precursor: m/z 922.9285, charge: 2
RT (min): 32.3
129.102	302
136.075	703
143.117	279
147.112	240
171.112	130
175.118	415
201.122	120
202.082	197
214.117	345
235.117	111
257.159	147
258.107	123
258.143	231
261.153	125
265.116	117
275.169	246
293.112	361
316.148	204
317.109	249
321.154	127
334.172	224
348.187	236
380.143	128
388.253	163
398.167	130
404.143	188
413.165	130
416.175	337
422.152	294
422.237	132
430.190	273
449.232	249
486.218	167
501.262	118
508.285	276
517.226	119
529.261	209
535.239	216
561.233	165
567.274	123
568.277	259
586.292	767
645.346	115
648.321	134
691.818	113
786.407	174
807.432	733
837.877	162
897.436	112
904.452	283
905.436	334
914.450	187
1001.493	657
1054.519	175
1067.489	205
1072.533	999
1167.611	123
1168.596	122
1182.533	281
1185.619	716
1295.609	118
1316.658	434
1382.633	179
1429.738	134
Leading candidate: AVYESLDGDDKETFQK - high
Formula: C80H121N19O31
Calculated mass: 1843.8476 Da
Share of listed intensity explained: 26%
Bond coverage: 9 of 15
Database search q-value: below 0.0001
Precursor neutral mass: 1843.842 Da
Fragment matches:
129.102	302 (y1-H2O+)
136.075	703 (Y immonium)
143.117	279 (a2+)
147.112	240 (y1+)
171.112	130 (b2+)
175.118	415 (n/a)
201.122	120 (n/a)
202.082	197 (n/a)
214.117	345 (n/a)
235.117	111 (n/a)
257.159	147 (y2-H2O+)
258.107	123 (n/a)
258.143	231 (y2-NH3+)
261.153	125 (n/a)
265.116	117 (n/a)
275.169	246 (y2+)
293.112	361 (n/a)
316.148	204 (int(SLD))
317.109	249 (n/a)
321.154	127 (n/a)
334.172	224 (b3+)
348.187	236 (n/a)
380.143	128 (int(YES))
388.253	163 (n/a)
398.167	130 (n/a)
404.143	188 (n/a)
413.165	130 (n/a)
416.175	337 (n/a)
422.152	294 (n/a)
422.237	132 (y3+)
430.190	273 (n/a)
449.232	249 (n/a)
486.218	167 (n/a)
501.262	118 (n/a)
508.285	276 (n/a)
517.226	119 (n/a)
529.261	209 (n/a)
535.239	216 (n/a)
561.233	165 (n/a)
567.274	123 (n/a)
568.277	259 (n/a)
586.292	767 (n/a)
645.346	115 (n/a)
648.321	134 (y11++)
691.818	113 (y12++)
786.407	174 (n/a)
807.432	733 (n/a)
837.877	162 (y14++)
897.436	112 (n/a)
904.452	283 (n/a)
905.436	334 (n/a)
914.450	187 (n/a)
1001.493	657 (n/a)
1054.519	175 (n/a)
1067.489	205 (y9+)
1072.533	999 (n/a)
1167.611	123 (n/a)
1168.596	122 (n/a)
1182.533	281 (y10+)
1185.619	716 (n/a)
1295.609	118 (y11+)
1316.658	434 (n/a)
1382.633	179 (y12+)
1429.738	134 (n/a)
Apparently also in the isolation window: VNSDLMLASQTVHTSNK/2 at m/z 922.96, with b2+ 214.117, y2+ 261.153, y3+ 348.187, b4+ 416.175, y4+ 449.232, b5+ 529.261, y5+ 586.292, y7+ 786.407, y9+ 1001.493, y10+ 1072.533, y11+ 1185.619, y12+ 1316.658, y13+ 1429.738

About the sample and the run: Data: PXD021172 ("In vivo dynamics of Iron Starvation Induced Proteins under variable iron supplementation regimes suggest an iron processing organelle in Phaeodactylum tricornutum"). The sample derives from Phaeodactylum tricornutum. Sample conditions: material: cells. Digestion: trypsin. Source instrument: Q Exactive Plus.